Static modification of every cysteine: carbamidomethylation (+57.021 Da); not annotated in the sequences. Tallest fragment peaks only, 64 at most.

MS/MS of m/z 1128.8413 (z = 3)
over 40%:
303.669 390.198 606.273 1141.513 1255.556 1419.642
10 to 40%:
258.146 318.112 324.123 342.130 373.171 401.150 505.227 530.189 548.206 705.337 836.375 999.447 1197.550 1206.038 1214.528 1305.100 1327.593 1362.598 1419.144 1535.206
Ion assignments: y2-H2O = 258.146; b3 = 318.112; y3-NH3 = 373.171; y3 = 390.198; b4-H2O = 401.150; y4 = 505.227; b5-H2O = 530.189; b5 = 548.206; y5 = 606.273; y6 = 705.337; y7 = 836.375; y8 = 999.447; y19++ = 1141.513; y20++ = 1206.038; y10 = 1214.528; y21++ = 1255.556; y22++ = 1305.100; y23++ = 1362.598; y24++ = 1419.144; y24++ isotope = 1419.642
Suggested sequence: GMETELDVVEGMQFDRGYLSQYMVTDNEK [firm, 99%]
Modifications: none
Molecular formula: C144H222N36O52S3
Precursor error: +0.7 ppm
Cleavages seen: 14 of 28
Organism: Streptococcus mutans
Order taken from the database: G1-E3, T4-E5, G11-L19, S20-Q21, N27-K29

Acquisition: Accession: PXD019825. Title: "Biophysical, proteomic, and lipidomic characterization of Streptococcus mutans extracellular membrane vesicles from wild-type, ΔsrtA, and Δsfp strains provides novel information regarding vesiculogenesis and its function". Organism(s): Streptococcus mutans serotype C. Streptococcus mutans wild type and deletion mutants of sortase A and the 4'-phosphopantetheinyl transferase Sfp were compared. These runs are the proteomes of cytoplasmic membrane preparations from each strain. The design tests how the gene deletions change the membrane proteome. Experimental condition: material: cytoplasmic membrane; medium: Terleckyj defined medium; genotype: wild type. Cleavage enzyme: trypsin. The mass spectrometer used for acquisition was Q Exactive HF.